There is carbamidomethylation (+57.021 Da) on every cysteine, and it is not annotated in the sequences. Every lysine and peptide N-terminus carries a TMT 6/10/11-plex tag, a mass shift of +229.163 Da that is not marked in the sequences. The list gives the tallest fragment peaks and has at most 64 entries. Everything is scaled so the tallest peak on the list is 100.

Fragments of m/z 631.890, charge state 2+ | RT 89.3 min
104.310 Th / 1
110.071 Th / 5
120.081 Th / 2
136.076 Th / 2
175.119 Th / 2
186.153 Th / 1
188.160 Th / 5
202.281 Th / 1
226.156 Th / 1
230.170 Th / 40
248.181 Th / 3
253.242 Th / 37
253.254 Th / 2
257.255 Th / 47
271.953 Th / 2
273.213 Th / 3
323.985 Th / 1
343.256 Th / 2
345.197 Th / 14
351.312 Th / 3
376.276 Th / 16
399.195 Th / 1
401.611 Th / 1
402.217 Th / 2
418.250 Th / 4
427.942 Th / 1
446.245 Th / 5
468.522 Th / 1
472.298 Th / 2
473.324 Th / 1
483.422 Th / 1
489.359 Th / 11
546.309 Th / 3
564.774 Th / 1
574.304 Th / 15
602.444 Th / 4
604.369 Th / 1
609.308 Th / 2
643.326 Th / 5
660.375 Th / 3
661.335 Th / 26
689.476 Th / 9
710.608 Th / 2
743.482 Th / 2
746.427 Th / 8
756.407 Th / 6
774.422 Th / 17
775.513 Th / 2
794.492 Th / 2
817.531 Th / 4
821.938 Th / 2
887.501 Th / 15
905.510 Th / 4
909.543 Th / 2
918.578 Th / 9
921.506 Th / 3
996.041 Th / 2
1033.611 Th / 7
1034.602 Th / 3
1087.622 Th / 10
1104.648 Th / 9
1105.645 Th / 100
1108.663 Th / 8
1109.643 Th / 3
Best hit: DTQSILK
How sure: confident
Lower-ranked matches: -
PTMs: only the fixed ones
Theoretical neutral mass: 1261.7647 Da
Share of listed intensity explained: 41%
Backbone bonds with an ion: 6 of 6
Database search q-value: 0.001
Neutral mass: 1261.765 Da
Interpreted peaks:
104.310 Th / 1 "unassigned"
110.071 Th / 5 "unassigned"
120.081 Th / 2 "unassigned"
136.076 Th / 2 "unassigned"
175.119 Th / 2 "unassigned"
186.153 Th / 1 "unassigned"
188.160 Th / 5 "unassigned"
202.281 Th / 1 "unassigned"
226.156 Th / 1 "unassigned"
230.170 Th / 40 "whole tag"
248.181 Th / 3 "unassigned"
253.242 Th / 37 "unassigned"
253.254 Th / 2 "unassigned"
257.255 Th / 47 "unassigned"
271.953 Th / 2 "unassigned"
273.213 Th / 3 "unassigned"
323.985 Th / 1 "unassigned"
343.256 Th / 2 "unassigned"
345.197 Th / 14 "b1"
351.312 Th / 3 "unassigned"
376.276 Th / 16 "y1"
399.195 Th / 1 "unassigned"
401.611 Th / 1 "unassigned"
402.217 Th / 2 "unassigned"
418.250 Th / 4 "a2"
427.942 Th / 1 "unassigned"
446.245 Th / 5 "b2"
468.522 Th / 1 "unassigned"
472.298 Th / 2 "unassigned"
473.324 Th / 1 "unassigned"
483.422 Th / 1 "unassigned"
489.359 Th / 11 "y2"
546.309 Th / 3 "a3"
564.774 Th / 1 "unassigned"
574.304 Th / 15 "b3"
602.444 Th / 4 "y3"
604.369 Th / 1 "unassigned"
609.308 Th / 2 "unassigned"
643.326 Th / 5 "b4-H2O"
660.375 Th / 3 "unassigned"
661.335 Th / 26 "b4"
689.476 Th / 9 "y4"
710.608 Th / 2 "unassigned"
743.482 Th / 2 "unassigned"
746.427 Th / 8 "a5"
756.407 Th / 6 "b5-H2O"
774.422 Th / 17 "b5"
775.513 Th / 2 "unassigned"
794.492 Th / 2 "unassigned"
817.531 Th / 4 "y5"
821.938 Th / 2 "unassigned"
887.501 Th / 15 "b6"
905.510 Th / 4 "unassigned"
909.543 Th / 2 "unassigned"
918.578 Th / 9 "y6"
921.506 Th / 3 "unassigned"
996.041 Th / 2 "unassigned"
1033.611 Th / 7 "unassigned"
1034.602 Th / 3 "unassigned"
1087.622 Th / 10 "unassigned"
1104.648 Th / 9 "unassigned"
1105.645 Th / 100 "unassigned"
1108.663 Th / 8 "unassigned"
1109.643 Th / 3 "unassigned"

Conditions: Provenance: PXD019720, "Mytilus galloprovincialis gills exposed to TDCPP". The sample comes from Mytilus galloprovincialis. Sample conditions: run type: fraction series; material: gills; mixed conditions: control, solvent control (acetone) and TDCPP 10 µg/L at 7 and 28 days; extract: high pH reversed-phase peptide fraction; fraction: fraction 4. Enzymatic digestion was performed using trypsin. The data come from LTQ Orbitrap Elite.